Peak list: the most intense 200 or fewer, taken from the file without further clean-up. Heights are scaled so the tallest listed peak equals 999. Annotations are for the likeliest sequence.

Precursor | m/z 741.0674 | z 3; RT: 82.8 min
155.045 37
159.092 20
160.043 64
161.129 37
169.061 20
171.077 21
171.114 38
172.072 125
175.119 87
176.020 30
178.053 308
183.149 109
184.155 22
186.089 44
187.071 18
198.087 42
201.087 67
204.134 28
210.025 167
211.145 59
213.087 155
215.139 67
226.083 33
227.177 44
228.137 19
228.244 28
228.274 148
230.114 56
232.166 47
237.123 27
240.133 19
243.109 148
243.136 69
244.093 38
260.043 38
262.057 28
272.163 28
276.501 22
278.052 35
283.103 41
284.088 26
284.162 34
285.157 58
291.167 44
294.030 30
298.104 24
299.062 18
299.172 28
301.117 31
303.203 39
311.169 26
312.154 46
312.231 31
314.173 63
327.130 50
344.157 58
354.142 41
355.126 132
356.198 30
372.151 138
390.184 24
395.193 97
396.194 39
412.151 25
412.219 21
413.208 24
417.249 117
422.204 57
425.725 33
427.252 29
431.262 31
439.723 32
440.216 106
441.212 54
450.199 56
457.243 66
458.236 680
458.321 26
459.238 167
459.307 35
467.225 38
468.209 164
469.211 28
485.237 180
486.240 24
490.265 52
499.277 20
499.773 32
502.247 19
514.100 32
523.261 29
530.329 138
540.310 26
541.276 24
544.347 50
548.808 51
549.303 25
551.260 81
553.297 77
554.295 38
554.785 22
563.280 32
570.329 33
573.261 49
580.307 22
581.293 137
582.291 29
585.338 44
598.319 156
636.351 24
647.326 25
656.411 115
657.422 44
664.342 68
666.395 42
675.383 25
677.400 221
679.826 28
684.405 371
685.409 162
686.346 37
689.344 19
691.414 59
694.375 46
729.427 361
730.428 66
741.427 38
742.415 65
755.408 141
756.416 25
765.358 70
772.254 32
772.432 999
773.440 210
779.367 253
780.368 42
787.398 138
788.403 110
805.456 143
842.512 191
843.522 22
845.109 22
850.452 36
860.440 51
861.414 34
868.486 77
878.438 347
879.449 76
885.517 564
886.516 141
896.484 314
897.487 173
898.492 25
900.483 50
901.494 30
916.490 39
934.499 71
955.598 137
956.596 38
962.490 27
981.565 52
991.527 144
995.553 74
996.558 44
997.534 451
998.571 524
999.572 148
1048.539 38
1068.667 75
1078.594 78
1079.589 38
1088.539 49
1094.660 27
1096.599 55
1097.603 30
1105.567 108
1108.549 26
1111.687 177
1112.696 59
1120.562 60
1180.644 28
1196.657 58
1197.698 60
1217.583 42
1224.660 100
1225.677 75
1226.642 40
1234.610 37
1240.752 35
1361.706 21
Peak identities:
| m/z | ion |
|---|---|
| 175.119 | y1 |
| 284.162 | b5-H2O²⁺ |
| 312.154 | internal-VPD |
| 344.157 | y3-NH3 |
| 441.212 | y4-NH3 |
| 458.236 | y4 |
| 459.238 | y4 M+1 |
| 490.265 | y9-H2O²⁺ |
| 499.277 | y9²⁺ |
| 548.808 | b10²⁺ |
| 554.785 | y10-NH3²⁺ |
| 573.261 | y5 |
| 585.338 | b5 |
| 656.411 | a6 |
| 666.395 | b6-H2O |
| 684.405 | b6 |
| 685.409 | b6 M+1 |
| 686.346 | y6 |
| 787.398 | y7 |
| 788.403 | y7 M+1 |
| 868.486 | a8 |
| 896.484 | b8 |
| 897.487 | b8 M+1 |
| 898.492 | b8 M+2 |
| 900.483 | y8 |
| 901.494 | y8 M+1 |
| 995.553 | b9 |
| 996.558 | b9 M+1 |
| 997.534 | y9 |
| 1078.594 | b10-H2O |
| 1079.589 | b10-H2O M+1 |
| 1096.599 | b10 |
| 1097.603 | b10 M+1 |
| 1196.657 | a11 |
| 1224.660 | b11 |
| 1226.642 | y11 |
Proposed sequence: RVIESVPDVTQPLTIDPGER, confident, 99%
Modifications: none
Theoretical neutral mass: 2220.1750 Da
Error: +2.4 ppm
Share of listed intensity explained: 25%
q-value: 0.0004
Measured neutral mass: 2220.180 Da

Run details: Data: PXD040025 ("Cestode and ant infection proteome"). Organism: Temnothorax nylanderi. The study asks how the cestode Anomotaenia brevis changes its ant intermediate host Temnothorax nylanderi, which lives longer and changes behaviour and colour when infected. Haemolymph proteomes of infected ants and uninfected ants were compared to find parasite-secreted proteins and shifts in host proteins. Proteins were cut into peptides with trypsin. The instrument in this experiment was Q Exactive HF; ions were fragmented by HCD.